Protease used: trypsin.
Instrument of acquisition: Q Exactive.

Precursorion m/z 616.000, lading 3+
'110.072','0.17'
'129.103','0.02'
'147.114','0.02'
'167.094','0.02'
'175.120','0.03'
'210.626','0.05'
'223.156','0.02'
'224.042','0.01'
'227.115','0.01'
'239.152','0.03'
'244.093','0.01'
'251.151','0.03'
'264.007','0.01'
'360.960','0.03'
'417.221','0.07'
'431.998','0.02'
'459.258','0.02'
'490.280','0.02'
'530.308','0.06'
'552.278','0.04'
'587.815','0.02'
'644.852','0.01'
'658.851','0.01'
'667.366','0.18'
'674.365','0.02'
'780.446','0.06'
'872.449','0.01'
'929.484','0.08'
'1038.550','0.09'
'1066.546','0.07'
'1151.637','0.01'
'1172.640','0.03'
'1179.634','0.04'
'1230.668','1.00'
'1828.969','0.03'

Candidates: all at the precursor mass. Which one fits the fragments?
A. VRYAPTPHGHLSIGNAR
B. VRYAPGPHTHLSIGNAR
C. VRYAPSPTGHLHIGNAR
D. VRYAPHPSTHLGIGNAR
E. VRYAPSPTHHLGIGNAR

C = VRYAPSPTGHLHIGNAR. Matches among the b and y ions: 5 for A, 5 for B, 13 for C, 5 for D and 8 for E.

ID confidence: very strong
Fragment assignments: {"175.120": "y1", "417.221": "y4", "530.308": "y5", "667.366": "y6", "780.446": "y7", "459.258": "y8^2", "1172.640": "y11", "490.280": "b4", "674.365": "b6", "929.484": "b9", "1066.546": "b10", "1179.634": "b11", "658.851": "b12^2", "239.152": "b2-NH3", "1038.550": "a10", "1151.637": "a11", "110.072": "immonium H"}